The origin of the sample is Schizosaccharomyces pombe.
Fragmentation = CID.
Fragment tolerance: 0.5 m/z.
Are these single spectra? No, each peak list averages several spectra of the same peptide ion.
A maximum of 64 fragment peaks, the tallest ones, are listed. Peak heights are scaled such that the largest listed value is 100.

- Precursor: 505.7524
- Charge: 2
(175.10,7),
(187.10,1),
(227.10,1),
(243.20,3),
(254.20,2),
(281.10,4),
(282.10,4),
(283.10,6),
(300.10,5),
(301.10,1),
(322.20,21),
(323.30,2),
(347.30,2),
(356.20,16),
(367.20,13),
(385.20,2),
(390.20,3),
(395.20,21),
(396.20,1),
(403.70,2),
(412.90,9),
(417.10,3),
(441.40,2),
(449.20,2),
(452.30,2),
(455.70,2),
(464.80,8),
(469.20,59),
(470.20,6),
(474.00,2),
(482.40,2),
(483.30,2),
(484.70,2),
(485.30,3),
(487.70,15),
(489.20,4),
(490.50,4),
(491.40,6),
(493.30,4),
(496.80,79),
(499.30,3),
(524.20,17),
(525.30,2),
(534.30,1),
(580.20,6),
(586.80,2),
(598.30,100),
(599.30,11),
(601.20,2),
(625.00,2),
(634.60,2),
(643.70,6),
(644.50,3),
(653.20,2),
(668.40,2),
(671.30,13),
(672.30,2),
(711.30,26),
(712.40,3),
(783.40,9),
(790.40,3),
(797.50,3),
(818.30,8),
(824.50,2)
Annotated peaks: 175.10 = y1, 282.10 = b3-H2O, 300.10 = b3, 322.20 = y2, 356.20 = y5^2, 385.20 = a4, 395.20 = b4-H2O, 396.20 = b4-H2O+i, 412.90 = y6^2, 469.20 = y3, 470.20 = y3+i, 496.80 = precursor-H2O^2, 524.20 = b5-H2O, 525.30 = b5-H2O+i, 580.20 = y4-H2O, 598.30 = y4, 599.30 = y4+i, 671.30 = b6-H2O, 672.30 = b6-H2O+i, 711.30 = y5, 712.40 = y5+i, 818.30 = b7-H2O
Proposed peptides:
  EGLLEM(+15.99)FR [0.99]
Modified residues: oxidation on M6
Chemical formula: C44H71N11O14S
Monoisotopic mass: 1009.4903 Da
Bonds covered: 6 of 7
From protein: Threonine--tRNA ligase, cytoplasmic (ths1, P87144)
Location: 191-198